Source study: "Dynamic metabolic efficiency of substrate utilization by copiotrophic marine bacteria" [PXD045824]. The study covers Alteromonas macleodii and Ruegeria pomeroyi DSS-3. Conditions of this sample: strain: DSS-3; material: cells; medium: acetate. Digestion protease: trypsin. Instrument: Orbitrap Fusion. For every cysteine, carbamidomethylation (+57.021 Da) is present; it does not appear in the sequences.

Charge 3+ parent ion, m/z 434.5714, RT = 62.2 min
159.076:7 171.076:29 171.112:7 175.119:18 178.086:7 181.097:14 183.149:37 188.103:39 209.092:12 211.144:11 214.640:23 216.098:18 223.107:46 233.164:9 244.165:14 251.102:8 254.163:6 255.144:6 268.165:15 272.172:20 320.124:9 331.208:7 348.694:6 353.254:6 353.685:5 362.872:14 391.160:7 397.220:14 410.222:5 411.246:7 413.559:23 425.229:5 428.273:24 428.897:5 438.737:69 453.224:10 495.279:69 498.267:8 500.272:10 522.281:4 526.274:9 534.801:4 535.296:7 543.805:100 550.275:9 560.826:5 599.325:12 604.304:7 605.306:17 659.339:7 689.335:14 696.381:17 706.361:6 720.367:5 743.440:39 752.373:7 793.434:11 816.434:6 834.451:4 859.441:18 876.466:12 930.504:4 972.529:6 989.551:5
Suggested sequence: NTPLGLYDRPR
Reliability: 99%
Lower-ranked matches: none close
Calculated mass: 1300.6888 Da
Mass error: +2.8 ppm
Matched intensity: 59%
Bonds covered: 7 of 10
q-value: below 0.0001
Observed mass: 1300.692 Da
Identified fragments:
175.119	y1
272.172	y2
428.273	y3
214.640	y3++
706.361	y5
353.685	y5++
876.466	y7
438.737	y7++
989.551	y8
495.279	y8++
543.805	y9++
362.872	y9+++
216.098	b2
254.163	y2-H2O
255.144	y2-NH3
411.246	y3-NH3
526.274	y4-NH3
689.335	y5-NH3
859.441	y7-NH3
972.529	y8-NH3
534.801	y9-H2O++
535.296	y9-NH3++
188.103	a2
428.897	prec-NH3+++
171.112	int LG
183.149	int PL-CO
211.144	int PL
268.165	int PLG
659.339	int PLGLYD